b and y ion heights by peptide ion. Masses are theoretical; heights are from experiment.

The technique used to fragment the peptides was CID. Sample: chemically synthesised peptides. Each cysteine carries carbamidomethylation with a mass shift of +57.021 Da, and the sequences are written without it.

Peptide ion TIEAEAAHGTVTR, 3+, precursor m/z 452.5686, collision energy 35
175.12	1	y1
188.12	13	y3(2+)
215.14	89	b2
238.65	1	y4(2+)
267.16	1	y5(2+)
276.17	2	y2
335.69	4	y6(2+)
344.18	12	b3
371.20	4	y7(2+)
375.24	3	y3
406.72	13	y8(2+)
412.20	1	b8(2+)
415.22	4	b4
440.71	9	b9(2+)
471.24	19	y9(2+)
476.28	2	y4
491.24	1	b10(2+)
506.76	65	y10(2+)
533.30	7	y5
544.26	1	b5
571.28	999	y11(2+)
591.29	1	b12(2+)
615.30	2	b6
627.83	11	y12(2+)
670.36	4	y6
686.34	1	b7
741.40	1	y7
812.44	1	y8
823.39	1	b8
880.42	1	b9
941.48	1	y9
1012.52	1	y10

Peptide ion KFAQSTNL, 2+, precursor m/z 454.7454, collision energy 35
132.10	90	y1
238.14	4	b4(2+)
246.14	376	y2
276.17	182	b2
332.18	18	b6(2+)
347.19	434	y3
347.21	434	b3
389.20	598	b7(2+)
434.22	942	y4
475.27	868	b4
562.28	524	y5
562.30	524	b5
633.32	423	y6
663.35	551	b6
777.39	999	b7
780.39	799	y7

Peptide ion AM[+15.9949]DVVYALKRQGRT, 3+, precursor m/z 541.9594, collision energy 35
167.10	1	y3(2+)
219.08	60	b2
231.13	1	y4(2+)
276.17	1	y2
309.18	10	y5(2+)
333.19	4	y3
334.11	87	b3
373.23	13	y6(2+)
429.77	22	y7(2+)
433.18	71	b4
461.25	10	y4
465.29	56	y8(2+)
504.27	27	b9(2+)
532.24	18	b5
546.82	94	y9(2+)
582.32	11	b10(2+)
596.35	410	y10(2+)
617.35	5	y5
645.89	234	y11(2+)
646.34	186	b11(2+)
695.31	32	b6
703.40	999	y12(2+)
745.44	14	y6
752.91	22	b13(2+)
766.34	4	b7
776.92	54	y13(2+)
858.53	1	y7
879.43	4	b8
929.56	1	y8
1007.52	1	b9
1191.70	1	y10

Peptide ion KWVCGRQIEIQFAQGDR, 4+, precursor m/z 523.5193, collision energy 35
158.09	7	b2(2+)
174.09	1	y3(2+)
175.12	48	y1
238.12	30	y4(2+)
263.14	17	b6(3+)
273.64	54	y5(2+)
290.15	16	y2
315.18	5	b2
316.15	4	b5(2+)
343.52	12	b8(3+)
347.17	412	y3
347.17	412	y6(2+)
386.53	27	b9(3+)
394.21	16	b6(2+)
411.20	77	y7(2+)
414.25	20	b3
424.23	116	b10(3+)
458.23	80	b7(2+)
466.92	326	b11(3+)
467.74	131	y8(2+)
475.23	561	y4
506.60	135	y13(3+)
514.78	371	b8(2+)
515.94	215	b12(3+)
532.26	10	y9(2+)
539.62	764	b13(3+)
546.26	277	y5
574.28	16	b4
579.30	583	b9(2+)
582.30	195	b14(3+)
601.31	72	b15(3+)
631.30	24	b5
635.84	510	b10(2+)
652.83	24	y11(2+)
654.99	160	y16(3+)
693.33	414	y6
699.87	999	b11(2+)
759.39	21	y13(2+)
773.40	583	b12(2+)
787.40	15	b6
808.92	126	b13(2+)
821.39	23	y7
839.41	6	y14(2+)
901.46	4	b15(2+)
915.46	8	b7
934.47	3	y8
1028.55	1	b8
1157.59	1	b9

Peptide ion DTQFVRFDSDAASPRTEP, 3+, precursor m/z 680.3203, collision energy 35
217.08	6	b2
245.11	5	y2
251.63	1	y4(2+)
300.16	14	y5(2+)
343.68	24	y6(2+)
345.14	20	b3
346.16	5	y3
374.19	2	b6(2+)
379.20	20	y7(2+)
414.71	13	y8(2+)
447.73	6	b7(2+)
472.23	8	y9(2+)
492.21	30	b4
502.26	21	y4
505.24	15	b8(2+)
515.74	23	y10(2+)
548.76	35	b9(2+)
573.26	16	y11(2+)
591.28	48	b5
599.31	351	y5
606.27	71	b10(2+)
641.79	652	b11(2+)
686.35	196	y6
720.82	459	b13(2+)
724.84	70	y13(2+)
747.38	29	b6
757.38	289	y7
769.35	16	b14(2+)
774.38	60	y14(2+)
828.42	46	y8
847.91	99	y15(2+)
894.45	22	b7
897.92	36	b16(2+)
911.94	43	y16(2+)
943.45	20	y9
962.45	999	b17(2+)
962.46	999	y17(2+)
1009.47	36	b8
1030.48	14	y10
1096.51	16	b9
1145.51	1	y11
1211.53	21	b10
1282.57	16	b11
1292.58	1	y12
1353.61	7	b12
1440.64	2	b13

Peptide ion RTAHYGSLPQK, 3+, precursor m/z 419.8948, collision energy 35
138.09	1	y2(2+)
147.11	76	y1
165.10	1	b3(2+)
186.62	3	y3(2+)
233.63	330	b4(2+)
243.16	6	y4(2+)
258.16	33	b2
275.17	14	y2
315.16	241	b5(2+)
315.18	241	y6(2+)
329.19	221	b3
343.67	269	b6(2+)
372.22	231	y3
396.72	379	y7(2+)
443.73	259	b8(2+)
465.25	45	y8(2+)
466.25	999	b4
485.31	50	y4
492.26	52	b9(2+)
500.76	108	y9(2+)
551.29	15	y10(2+)
556.29	221	b10(2+)
572.34	166	y5
629.32	561	b5
629.36	561	y6
686.34	15	b6
773.37	17	b7
792.43	179	y7
886.45	124	b8
929.48	1	y8
983.51	1	b9
1000.52	1	y9
1101.57	1	y10
1111.56	1	b10

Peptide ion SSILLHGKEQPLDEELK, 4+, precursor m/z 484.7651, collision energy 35
147.11	81	y1
175.07	152	b2
195.12	6	y3(2+)
259.64	10	y4(2+)
260.20	230	y2
279.50	2	b8(3+)
288.16	21	b3
317.16	31	y5(2+)
322.52	2	b9(3+)
326.19	20	b6(2+)
354.71	7	b7(2+)
365.20	15	b10(3+)
389.24	31	y3
397.56	41	b11(3+)
401.24	20	b4
410.22	14	y10(3+)
418.75	6	b8(2+)
422.23	145	y7(2+)
473.59	38	b13(3+)
474.91	90	y12(3+)
483.27	1	b9(2+)
486.26	4	y8(2+)
514.32	10	b5
516.61	37	b14(3+)
518.28	105	y4
547.30	74	b10(2+)
550.78	999	y9(2+)
559.62	33	b15(3+)
595.83	19	b11(2+)
597.32	26	b16(3+)
633.31	548	y5
643.34	144	y11(2+)
651.38	9	b6
652.37	53	b12(2+)
708.40	9	b7
709.89	49	b13(2+)
711.86	188	y12(2+)
746.39	34	y6
768.41	124	y13(2+)
774.41	116	b14(2+)
824.95	30	y14(2+)
836.50	2	b8
838.93	39	b15(2+)
843.45	92	y7
881.49	1	y15(2+)
965.54	1	b9
971.50	4	y8
1093.60	1	b10
1100.55	2	y9
1228.64	1	y10
1285.66	1	y11